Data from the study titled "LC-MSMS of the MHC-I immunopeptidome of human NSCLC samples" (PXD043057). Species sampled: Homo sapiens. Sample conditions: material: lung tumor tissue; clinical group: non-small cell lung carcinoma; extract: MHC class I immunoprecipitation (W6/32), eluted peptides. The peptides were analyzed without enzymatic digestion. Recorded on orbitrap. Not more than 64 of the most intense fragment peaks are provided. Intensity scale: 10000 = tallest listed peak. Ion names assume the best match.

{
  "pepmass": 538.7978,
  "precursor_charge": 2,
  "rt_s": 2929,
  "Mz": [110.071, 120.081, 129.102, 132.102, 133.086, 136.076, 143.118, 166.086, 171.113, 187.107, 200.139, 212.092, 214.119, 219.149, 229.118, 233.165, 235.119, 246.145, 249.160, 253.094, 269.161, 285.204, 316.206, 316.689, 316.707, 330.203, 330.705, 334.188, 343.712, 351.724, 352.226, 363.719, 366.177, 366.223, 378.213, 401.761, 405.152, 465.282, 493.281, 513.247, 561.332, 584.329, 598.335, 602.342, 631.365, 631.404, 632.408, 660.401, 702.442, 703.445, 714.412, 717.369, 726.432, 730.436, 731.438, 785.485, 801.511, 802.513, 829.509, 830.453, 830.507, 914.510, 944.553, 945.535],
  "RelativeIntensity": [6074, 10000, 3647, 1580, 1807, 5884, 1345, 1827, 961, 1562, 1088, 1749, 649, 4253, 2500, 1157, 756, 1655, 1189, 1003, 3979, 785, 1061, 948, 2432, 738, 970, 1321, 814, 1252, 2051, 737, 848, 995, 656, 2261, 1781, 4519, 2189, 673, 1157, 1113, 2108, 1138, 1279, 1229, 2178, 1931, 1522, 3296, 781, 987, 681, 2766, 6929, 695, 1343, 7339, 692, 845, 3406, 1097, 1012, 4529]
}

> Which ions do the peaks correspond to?
132.10 y1 +L
269.16 y2 +H
465.28 y4 +PV
602.34 y5 +H
717.37 y6 +D
830.45 y7 +I
219.15 a2
334.19 int. HPV
366.18 int. IDH
513.25 int. FIDH
110.07 immonium H
120.08 immonium F

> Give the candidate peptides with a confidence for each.
#1 VFIDHPVHL: very strong

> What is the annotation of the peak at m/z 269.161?
Peak m/z 269.161 -> y2: the last 2 residues (HL), charge 1+.